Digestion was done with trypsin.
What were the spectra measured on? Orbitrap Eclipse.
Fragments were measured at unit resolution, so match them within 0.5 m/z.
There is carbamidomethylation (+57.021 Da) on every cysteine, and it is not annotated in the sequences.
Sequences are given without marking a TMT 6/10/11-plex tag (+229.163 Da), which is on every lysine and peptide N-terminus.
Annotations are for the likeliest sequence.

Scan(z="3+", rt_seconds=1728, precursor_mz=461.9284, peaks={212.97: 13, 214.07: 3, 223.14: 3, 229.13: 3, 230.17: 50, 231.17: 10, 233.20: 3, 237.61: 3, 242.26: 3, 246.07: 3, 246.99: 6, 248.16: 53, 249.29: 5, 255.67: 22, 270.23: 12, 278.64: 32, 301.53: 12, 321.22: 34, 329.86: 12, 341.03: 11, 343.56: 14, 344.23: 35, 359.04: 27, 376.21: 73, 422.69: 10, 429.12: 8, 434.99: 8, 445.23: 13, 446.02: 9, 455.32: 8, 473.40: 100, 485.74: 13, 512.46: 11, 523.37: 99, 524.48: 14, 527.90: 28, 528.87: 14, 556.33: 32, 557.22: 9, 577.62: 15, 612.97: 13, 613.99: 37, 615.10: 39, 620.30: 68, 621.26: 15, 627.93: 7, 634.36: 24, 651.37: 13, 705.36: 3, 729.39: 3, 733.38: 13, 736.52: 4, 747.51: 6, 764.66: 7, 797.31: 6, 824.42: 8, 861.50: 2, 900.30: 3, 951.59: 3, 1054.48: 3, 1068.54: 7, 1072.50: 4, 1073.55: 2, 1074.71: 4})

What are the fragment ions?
{"376.21": "y(1)", "523.37": "y(2)", "651.37": "y(3)", "344.23": "b(1)", "473.40": "b(2)", "620.30": "b(3)", "733.38": "b(4)", "861.50": "b(5)", "634.36": "y(3)-17", "747.51": "y(4)-17", "445.23": "a(2)", "524.48": "y(2) isotope", "621.26": "b(3) isotope"}

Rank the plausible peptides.
#1 NEM[Oxidation]LQFK (confidence 99%)

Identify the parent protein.
Sucrase-isomaltase, intestinal (Mgam, A0A571BF69), residues 1021 to 1027.